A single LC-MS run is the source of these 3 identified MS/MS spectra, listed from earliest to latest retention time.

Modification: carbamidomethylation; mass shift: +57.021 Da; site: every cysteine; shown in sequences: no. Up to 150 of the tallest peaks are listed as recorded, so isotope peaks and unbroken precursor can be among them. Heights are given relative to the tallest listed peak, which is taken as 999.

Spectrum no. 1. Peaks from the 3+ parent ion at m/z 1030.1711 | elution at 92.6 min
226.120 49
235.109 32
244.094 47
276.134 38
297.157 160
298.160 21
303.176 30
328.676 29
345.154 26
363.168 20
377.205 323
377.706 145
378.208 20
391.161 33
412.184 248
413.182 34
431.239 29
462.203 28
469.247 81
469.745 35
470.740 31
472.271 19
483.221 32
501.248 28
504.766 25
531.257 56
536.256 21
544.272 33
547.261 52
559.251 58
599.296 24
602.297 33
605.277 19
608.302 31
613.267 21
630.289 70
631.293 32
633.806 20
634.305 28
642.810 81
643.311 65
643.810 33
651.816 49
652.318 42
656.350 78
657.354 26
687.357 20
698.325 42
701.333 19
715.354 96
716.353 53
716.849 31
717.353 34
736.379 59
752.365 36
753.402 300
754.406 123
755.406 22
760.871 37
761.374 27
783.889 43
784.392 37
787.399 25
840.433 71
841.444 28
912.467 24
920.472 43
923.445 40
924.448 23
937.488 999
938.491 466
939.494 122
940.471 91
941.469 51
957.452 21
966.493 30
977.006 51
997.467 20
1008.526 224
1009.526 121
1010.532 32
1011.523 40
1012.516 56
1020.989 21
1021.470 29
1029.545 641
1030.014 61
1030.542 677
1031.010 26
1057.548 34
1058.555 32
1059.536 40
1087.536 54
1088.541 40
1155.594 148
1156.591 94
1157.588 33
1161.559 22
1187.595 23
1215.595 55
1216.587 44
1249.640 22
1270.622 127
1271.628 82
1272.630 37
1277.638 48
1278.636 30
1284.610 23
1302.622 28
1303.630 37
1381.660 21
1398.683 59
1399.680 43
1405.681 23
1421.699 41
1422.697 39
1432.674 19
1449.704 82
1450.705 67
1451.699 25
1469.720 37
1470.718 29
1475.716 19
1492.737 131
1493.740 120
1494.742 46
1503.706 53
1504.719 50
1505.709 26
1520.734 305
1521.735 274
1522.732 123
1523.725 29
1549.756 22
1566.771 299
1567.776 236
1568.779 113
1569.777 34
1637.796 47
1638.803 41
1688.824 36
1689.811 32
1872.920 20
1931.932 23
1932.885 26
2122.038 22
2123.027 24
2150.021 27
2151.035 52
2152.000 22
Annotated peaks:
303.18 → y(2)
431.24 → y(3)
656.35 → y(5)
328.68 → y(5) 2+
753.40 → y(6)
377.21 → y(6) 2+
840.43 → y(7)
937.49 → y(8)
469.25 → y(8) 2+
1008.53 → y(9)
504.77 → y(9) 2+
1155.59 → y(10)
1270.62 → y(11)
1398.68 → y(12)
1469.72 → y(13)
1566.77 → y(14)
783.89 → y(14) 2+
1637.80 → y(15)
244.09 → b(2)
391.16 → b(3)
547.26 → b(4)
715.35 → b(6)
940.47 → b(8)
470.74 → b(8) 2+
1087.54 → b(9)
544.27 → b(9) 2+
1215.60 → b(10)
608.30 → b(10) 2+
1302.62 → b(11)
651.82 → b(11) 2+
1449.70 → b(12)
1520.73 → b(13)
760.87 → b(13) 2+
1688.82 → b(15)
2150.02 → b(19)
736.38 → y(6)-NH3
1381.66 → y(12)-NH3
1549.76 → y(14)-NH3
698.33 → b(6)-NH3
923.45 → b(8)-NH3
599.30 → b(10)-H2O 2+
1284.61 → b(11)-H2O
642.81 → b(11)-H2O 2+
1432.67 → b(12)-NH3
1503.71 → b(13)-NH3
957.45 → b(17)-H2O 2+
363.17 → a(3)
687.36 → a(6)
912.47 → a(8)
1059.54 → a(9)
1187.60 → a(10)
1421.70 → a(12)
1492.74 → a(13)
226.12 → PQ internal
235.11 → SF internal
276.13 → QF internal
297.16 → APQ internal
412.18 → PAQD internal
462.20 → AQDF internal
472.27 → FRPA internal
501.25 → PQFQ internal
559.25 → PAQDF internal
630.29 → PAQDFA internal
298.16 → APQ internal M+1
377.71 → y(6) 2+ M+1
378.21 → y(6) 2+ M+2
469.75 → y(8) 2+ M+1
631.29 → PAQDFA internal M+1
643.31 → b(11)-H2O 2+ M+1
643.81 → b(11)-H2O 2+ M+2
652.32 → b(11) 2+ M+1
657.35 → y(5) M+1
716.35 → b(6) M+1
717.35 → b(6) M+2
754.41 → y(6) M+1
755.41 → y(6) M+2
761.37 → b(13) 2+ M+1
784.39 → y(14) 2+ M+1
841.44 → y(7) M+1
924.45 → b(8)-NH3 M+1
938.49 → y(8) M+1
939.49 → y(8) M+2
941.47 → b(8) M+1
1009.53 → y(9) M+1
1010.53 → y(9) M+2
1088.54 → b(9) M+1
1156.59 → y(10) M+1
1157.59 → y(10) M+2
1271.63 → y(11) M+1
1272.63 → y(11) M+2
1303.63 → b(11) M+1
1399.68 → y(12) M+1
1422.70 → a(12) M+1
1450.71 → b(12) M+1
1451.70 → b(12) M+2
1470.72 → y(13) M+1
1493.74 → a(13) M+1
1494.74 → a(13) M+2
1504.72 → b(13)-NH3 M+1
1521.74 → b(13) M+1
1522.73 → b(13) M+2
1523.73 → b(13) M+3
1567.78 → y(14) M+1
1568.78 → y(14) M+2
1569.78 → y(14) M+3
1638.80 → y(15) M+1
2151.04 → b(19) M+1
Proposed sequence: QDFRPAPQFQSFAPAQDFAPSPPQQQR with an M+2 precursor (confidence 99%)
Calculated monoisotopic mass: 3085.4795 Da

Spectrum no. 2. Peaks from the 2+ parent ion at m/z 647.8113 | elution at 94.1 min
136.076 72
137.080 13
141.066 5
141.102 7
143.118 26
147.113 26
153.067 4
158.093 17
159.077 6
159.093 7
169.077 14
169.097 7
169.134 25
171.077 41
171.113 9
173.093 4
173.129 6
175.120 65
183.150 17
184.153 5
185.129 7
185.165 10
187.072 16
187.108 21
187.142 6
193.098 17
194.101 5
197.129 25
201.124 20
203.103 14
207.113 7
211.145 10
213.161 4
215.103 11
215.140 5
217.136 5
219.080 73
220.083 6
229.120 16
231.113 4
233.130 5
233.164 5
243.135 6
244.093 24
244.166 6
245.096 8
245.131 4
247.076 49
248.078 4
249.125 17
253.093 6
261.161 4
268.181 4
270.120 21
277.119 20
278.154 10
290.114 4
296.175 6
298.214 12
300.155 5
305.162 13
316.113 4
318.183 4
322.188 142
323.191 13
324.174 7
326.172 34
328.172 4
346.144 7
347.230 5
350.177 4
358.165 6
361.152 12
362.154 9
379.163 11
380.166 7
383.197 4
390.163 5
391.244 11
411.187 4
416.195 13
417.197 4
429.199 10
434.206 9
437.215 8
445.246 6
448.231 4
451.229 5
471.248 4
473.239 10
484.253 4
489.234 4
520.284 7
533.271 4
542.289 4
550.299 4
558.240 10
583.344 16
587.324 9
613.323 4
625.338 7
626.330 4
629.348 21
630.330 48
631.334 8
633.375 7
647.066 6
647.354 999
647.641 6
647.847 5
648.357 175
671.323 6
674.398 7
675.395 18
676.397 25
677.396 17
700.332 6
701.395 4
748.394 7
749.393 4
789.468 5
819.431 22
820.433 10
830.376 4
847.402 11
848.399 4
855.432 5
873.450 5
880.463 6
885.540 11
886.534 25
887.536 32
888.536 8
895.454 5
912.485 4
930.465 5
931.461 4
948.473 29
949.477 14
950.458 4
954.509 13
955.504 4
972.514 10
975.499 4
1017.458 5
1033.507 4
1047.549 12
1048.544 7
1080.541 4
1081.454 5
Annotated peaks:
147.11 → y(1)
278.15 → y(2)
520.28 → y(4)
748.39 → y(6)
819.43 → y(7)
948.47 → y(8)
1047.55 → y(9)
247.08 → b(2)
346.14 → b(3)
930.47 → y(8)-H2O
219.08 → a(2)
220.08 → a(2) M+1
248.08 → b(2) M+1
749.39 → y(6) M+1
820.43 → y(7) M+1
931.46 → y(8)-H2O M+1
949.48 → y(8) M+1
1048.54 → y(9) M+1
Proposed sequence: DMVEADLELMK with an M+1 precursor (confidence 99%)
Calculated monoisotopic mass: 1292.5992 Da

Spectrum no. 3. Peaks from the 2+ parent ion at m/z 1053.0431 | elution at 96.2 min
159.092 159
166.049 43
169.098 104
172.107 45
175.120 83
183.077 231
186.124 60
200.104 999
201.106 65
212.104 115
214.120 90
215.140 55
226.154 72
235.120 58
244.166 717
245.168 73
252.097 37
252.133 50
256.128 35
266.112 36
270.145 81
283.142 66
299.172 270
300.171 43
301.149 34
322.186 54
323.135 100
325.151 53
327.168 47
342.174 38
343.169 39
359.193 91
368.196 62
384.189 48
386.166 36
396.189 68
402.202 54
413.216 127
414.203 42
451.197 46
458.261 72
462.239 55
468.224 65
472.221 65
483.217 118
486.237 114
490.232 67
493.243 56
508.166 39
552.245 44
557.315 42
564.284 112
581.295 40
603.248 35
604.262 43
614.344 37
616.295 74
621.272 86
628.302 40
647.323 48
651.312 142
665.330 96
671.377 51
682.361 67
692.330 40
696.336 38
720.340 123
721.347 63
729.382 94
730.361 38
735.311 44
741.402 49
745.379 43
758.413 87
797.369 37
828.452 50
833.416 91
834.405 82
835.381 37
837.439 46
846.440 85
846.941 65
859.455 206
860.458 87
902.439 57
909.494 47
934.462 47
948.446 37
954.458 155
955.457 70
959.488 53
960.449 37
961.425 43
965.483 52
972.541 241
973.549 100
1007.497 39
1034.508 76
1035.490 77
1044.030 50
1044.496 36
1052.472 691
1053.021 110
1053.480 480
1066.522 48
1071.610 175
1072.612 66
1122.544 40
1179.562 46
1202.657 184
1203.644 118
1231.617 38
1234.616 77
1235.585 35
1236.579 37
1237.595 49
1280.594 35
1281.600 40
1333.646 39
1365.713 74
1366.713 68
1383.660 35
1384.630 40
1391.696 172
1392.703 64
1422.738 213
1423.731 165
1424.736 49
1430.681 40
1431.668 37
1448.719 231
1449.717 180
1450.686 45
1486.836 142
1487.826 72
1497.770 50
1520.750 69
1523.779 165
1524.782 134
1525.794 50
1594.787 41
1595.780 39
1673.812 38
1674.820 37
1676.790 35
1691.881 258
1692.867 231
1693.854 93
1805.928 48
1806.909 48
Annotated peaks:
244.17 → y(2)
359.19 → y(3)
458.26 → y(4)
671.38 → y(6)
758.41 → y(7)
859.46 → y(8)
972.54 → y(9)
1071.61 → y(10)
1202.66 → y(11)
1365.71 → y(12)
1422.74 → y(13)
1523.78 → y(14)
1691.88 → y(16)
846.44 → y(16) 2+
1805.93 → y(17)
200.10 → b(2)
299.17 → b(3)
413.22 → b(4)
682.36 → b(7)
902.44 → b(9)
226.15 → y(2)-H2O
837.44 → y(16)-H2O 2+
183.08 → b(2)-NH3
396.19 → b(4)-NH3
493.24 → b(5)-NH3
564.28 → b(6)-NH3
665.33 → b(7)-NH3
172.11 → a(2)
1044.03 → parent-NH3 2+
169.10 → PA internal
186.12 → VN-CO internal
212.10 → NP internal
214.12 → VN internal
215.14 → IT internal
270.15 → PAT internal
283.14 → NPA internal
301.15 → SNV internal
327.17 → PATG internal
384.19 → NPAT internal
402.20 → TSNV internal
490.23 → PATGY internal
621.27 → PATGYM internal
201.11 → b(2) M+1
245.17 → y(2) M+1
846.94 → y(16) 2+ M+1
860.46 → y(8) M+1
973.55 → y(9) M+1
1072.61 → y(10) M+1
1366.71 → y(12) M+1
1423.73 → y(13) M+1
1424.74 → y(13) M+2
1524.78 → y(14) M+1
1525.79 → y(14) M+2
Proposed sequence: AQVNPATGYMVITSNVVDPK with an M+1 precursor (confidence 99%)
Calculated monoisotopic mass: 2103.0670 Da

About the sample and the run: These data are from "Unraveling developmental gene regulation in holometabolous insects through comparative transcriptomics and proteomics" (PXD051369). Biological source: Bombyx mori. Experimental condition: material: whole animal; time: pupa, day 3 post-pupation; stage: pupa. The protease used was trypsin. These are HCD spectra acquired on Orbitrap Exploris 480.